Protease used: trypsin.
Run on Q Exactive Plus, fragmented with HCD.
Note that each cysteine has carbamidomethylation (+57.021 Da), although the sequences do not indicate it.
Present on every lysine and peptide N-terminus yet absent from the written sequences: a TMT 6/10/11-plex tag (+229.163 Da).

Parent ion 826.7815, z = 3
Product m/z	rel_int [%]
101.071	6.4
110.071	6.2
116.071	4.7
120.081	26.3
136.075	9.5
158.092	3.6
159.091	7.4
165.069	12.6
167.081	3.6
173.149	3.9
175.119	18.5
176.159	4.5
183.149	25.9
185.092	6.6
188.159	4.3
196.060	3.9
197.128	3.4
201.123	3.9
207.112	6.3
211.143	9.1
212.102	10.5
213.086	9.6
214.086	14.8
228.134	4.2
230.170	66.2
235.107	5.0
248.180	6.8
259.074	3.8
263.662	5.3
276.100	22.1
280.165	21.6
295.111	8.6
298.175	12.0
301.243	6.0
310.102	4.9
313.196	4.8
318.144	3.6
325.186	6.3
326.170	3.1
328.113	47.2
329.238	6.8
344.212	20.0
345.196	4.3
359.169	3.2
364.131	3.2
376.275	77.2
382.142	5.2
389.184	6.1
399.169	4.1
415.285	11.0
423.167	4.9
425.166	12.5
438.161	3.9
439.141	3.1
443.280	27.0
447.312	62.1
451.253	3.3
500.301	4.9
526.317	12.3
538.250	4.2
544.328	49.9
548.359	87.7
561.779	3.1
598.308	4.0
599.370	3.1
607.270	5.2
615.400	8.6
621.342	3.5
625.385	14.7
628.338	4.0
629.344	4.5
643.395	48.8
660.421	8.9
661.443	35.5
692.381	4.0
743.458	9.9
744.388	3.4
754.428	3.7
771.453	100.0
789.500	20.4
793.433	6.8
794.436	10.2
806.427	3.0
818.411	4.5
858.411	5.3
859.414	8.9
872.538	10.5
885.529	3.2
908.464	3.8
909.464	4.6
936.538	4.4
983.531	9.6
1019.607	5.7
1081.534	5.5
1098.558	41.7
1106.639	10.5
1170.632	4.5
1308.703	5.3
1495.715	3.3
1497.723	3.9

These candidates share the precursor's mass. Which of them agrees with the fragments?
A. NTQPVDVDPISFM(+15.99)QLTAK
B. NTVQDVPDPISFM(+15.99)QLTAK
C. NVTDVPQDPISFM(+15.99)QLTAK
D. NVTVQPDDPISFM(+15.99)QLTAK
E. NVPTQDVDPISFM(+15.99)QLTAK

The answer is D. Totals of matched b and y ions: 11 for A, 12 for B, 13 for C, 15 for D and 12 for E.

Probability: 99%
Annotated peaks: imm. Q at 101.071 | imm. F at 120.081 | int(PI-CO) at 183.149 | int(PD-CO) at 185.092 | int(VT) at 201.123 | int(SF-CO) at 207.112 | int(PI) at 211.143 | int(PD) at 213.086 | int(VQ) at 228.134 | whole tag at 230.170 | int(SF) at 235.107 | int(M(+15.99)Q) at 276.100 | int(PIS-H2O) at 280.165 | int(FM(+15.99)) at 295.111 | int(PIS) at 298.175 | int(VQP) at 325.186 | int(DPI) at 326.170 | int(PDD) at 328.113 | b1 at 344.212 | int(SFM(+15.99)-H2O) at 364.131 | y1 at 376.275 | int(SFM(+15.99)) at 382.142 | int(M(+15.99)QL) at 389.184 | a2 at 415.285 | int(FM(+15.99)Q) at 423.167 | int(PDDP) at 425.166 | b2 at 443.280 | y2 at 447.312 | b3-H2O at 526.317 | int(PDDPI) at 538.250 | b3 at 544.328 | y3 at 548.359 | a4 at 615.400 | b4-H2O at 625.385 | b4 at 643.395 | y4 at 661.443 | a5 at 743.458 | b5-NH3 at 754.428 | b5 at 771.453 | y5 at 789.500 | y6-CH4SO at 872.538 | y14-H2O++ at 909.464 | y6 at 936.538 | b7 at 983.531 | y7-CH4SO at 1019.607 | b8-NH3 at 1081.534 | b8 at 1098.558 | y8-CH4SO at 1106.639 | y8 at 1170.632 | b10 at 1308.703